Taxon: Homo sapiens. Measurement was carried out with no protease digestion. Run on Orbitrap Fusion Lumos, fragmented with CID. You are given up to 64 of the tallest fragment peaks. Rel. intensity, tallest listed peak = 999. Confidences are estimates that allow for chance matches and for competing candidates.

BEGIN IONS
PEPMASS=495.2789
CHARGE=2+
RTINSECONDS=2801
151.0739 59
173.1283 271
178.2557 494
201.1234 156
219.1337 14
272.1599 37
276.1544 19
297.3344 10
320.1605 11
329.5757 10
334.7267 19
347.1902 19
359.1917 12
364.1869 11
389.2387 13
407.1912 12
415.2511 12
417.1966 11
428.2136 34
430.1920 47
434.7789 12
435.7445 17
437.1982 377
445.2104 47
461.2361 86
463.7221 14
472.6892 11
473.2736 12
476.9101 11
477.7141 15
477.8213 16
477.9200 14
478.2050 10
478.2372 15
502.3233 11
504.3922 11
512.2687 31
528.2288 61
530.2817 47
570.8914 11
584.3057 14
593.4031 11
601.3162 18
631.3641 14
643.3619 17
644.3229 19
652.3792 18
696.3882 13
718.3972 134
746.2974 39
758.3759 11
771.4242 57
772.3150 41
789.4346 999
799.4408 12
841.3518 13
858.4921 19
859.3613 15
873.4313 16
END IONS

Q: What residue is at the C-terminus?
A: Lysine, i.e. K.

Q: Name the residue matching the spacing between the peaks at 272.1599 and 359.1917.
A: Observed 87.0318, residue mass 87.0320, matched to serine (S).

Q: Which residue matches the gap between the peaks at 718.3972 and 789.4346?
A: Here the gap is 71.0374, a match for alanine (A) with its residue mass of 71.0371.

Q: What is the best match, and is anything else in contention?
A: {"SIASELIEK": 0.85, "LSASELKEL": 0.05, "SLASELEKL": 0.05}

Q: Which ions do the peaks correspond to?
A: 276.1544 y2, 389.2387 y3, 502.3233 y4, 631.3641 y5, 718.3972 y6, 789.4346 y7, 201.1234 b2, 272.1599 b3, 359.1917 b4, 601.3162 b6, 771.4242 y7-H2O, 696.3882 b7-H2O, 173.1283 a2

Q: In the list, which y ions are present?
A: y2, y3, y4, y5, y6 and y7.

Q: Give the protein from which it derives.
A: Myeloid differentiation primary response protein MyD88 (MYD88, Q99836), residues 206 to 214.

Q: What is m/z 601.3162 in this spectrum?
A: m/z 601.3162 corresponds to b6, i.e. the first 6 residues (SIASEL), charge 1+.